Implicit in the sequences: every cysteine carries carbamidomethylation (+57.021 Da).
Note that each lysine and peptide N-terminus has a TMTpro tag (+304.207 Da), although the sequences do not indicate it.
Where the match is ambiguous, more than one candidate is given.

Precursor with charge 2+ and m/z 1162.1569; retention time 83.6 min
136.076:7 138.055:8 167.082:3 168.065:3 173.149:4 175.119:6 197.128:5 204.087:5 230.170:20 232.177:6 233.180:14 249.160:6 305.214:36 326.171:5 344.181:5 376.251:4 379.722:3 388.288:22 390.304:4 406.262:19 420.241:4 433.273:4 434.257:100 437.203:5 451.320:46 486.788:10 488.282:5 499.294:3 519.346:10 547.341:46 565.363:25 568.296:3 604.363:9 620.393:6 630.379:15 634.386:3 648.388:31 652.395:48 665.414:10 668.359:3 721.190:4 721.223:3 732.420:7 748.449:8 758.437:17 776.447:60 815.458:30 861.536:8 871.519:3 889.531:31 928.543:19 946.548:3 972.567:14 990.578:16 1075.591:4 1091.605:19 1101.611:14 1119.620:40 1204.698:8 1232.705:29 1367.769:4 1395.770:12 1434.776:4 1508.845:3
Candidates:
1. ELTQLTELYLYSNK [99%]
Elemental formula: C94[13C]14H173N19[15N]4O32; Calculated monoisotopic mass: 2322.2968 Da
Fragment assignments: 136.076 -> immonium Y, 305.214 -> intact tag, 326.171 -> int. LTE-H2O, 344.181 -> int. LTE, 406.262 -> a1, 434.257 -> b1, 451.320 -> y1, 519.346 -> a2, 547.341 -> b2, 565.363 -> y2, 620.393 -> a3, 630.379 -> b3-H2O, 634.386 -> y3-H2O, 648.388 -> b3, 652.395 -> y3, 748.449 -> a4, 758.437 -> b4-H2O, 776.447 -> b4, 815.458 -> y4, 861.536 -> a5, 871.519 -> b5-H2O, 889.531 -> b5, 928.543 -> y5, 972.567 -> b6-H2O, 990.578 -> b6, 1091.605 -> y6, 1101.611 -> b7-H2O, 1119.620 -> b7, 1204.698 -> y7, 1232.705 -> b8, 1367.769 -> a9, 1395.770 -> b9, 1434.776 -> y9, 1508.845 -> b10

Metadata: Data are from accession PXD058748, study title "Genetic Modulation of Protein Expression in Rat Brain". In terms of species, the sample is from Rattus norvegicus. Experimental condition: material: whole brain. Proteins were cut into peptides with trypsin. The peptide ions were fragmented by HCD; the mass spectrometer was Orbitrap Fusion.